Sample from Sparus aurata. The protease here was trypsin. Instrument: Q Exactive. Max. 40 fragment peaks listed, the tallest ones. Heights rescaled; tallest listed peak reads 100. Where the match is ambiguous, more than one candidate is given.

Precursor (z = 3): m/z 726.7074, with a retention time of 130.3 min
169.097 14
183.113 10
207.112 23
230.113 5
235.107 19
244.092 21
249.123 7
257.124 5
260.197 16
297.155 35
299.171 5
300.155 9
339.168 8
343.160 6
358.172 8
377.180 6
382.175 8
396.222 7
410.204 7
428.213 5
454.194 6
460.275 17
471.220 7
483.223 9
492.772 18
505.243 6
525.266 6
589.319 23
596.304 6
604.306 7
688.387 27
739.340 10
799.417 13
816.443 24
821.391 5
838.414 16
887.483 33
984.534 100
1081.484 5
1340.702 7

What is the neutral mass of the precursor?
2177.100 Da, calculated as (m/z − 1.00728) × 3.

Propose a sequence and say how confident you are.
AYFTQQVGADLPAQVEAELK (secure, 99%)

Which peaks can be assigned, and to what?
984.53 [y(9)] | 297.16 [int PAQ] | 887.48 [y(8)] | 688.39 [y(6)] | 816.44 [y(7)] | 207.11 [a(2)] | 589.32 [y(5)] | 244.09 [int GAD] | 235.11 [b(2)] | 492.77 [y(9)++] | 460.28 [y(4)] | 260.20 [y(2)] | 838.41 [b(7)] | 169.10 [int PA] | 799.42 [y(7)-NH3] | 739.34 [b(6)] | 483.22 [b(4)] | 300.16 [int ADL] | 382.18 [b(3)] | 358.17 [int TQQ] | 249.12 [int FT] | 1340.70 [y(13)] | 396.22 [int PAQV] | 343.16 [int VGAD] | 525.27 [int PAQVE] | 377.18 [int FTQ] | 505.24 [int FTQQ] | 596.30 [int PAQVEA] | 428.21 [int AQVE] | 1081.48 [b(10)] | 257.12 [int QQ] | 299.17 [int AQV] | 230.11 [int TQ]

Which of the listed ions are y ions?
y2, y4, y5, y6, y7, y8, y9 and y13.

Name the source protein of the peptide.
phosphoenolpyruvate carboxykinase (GTP) (LOC115570473, A0A671VLK4), residues 600 to 619.

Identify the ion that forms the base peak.
For m/z 984.534, the assignment is y(9): the last 9 residues (PAQVEAELK), charge 1+.

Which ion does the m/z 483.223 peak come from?
The ion b(4) gives the peak at m/z 483.223; it corresponds to the first 4 residues (AYFT), charge 1+.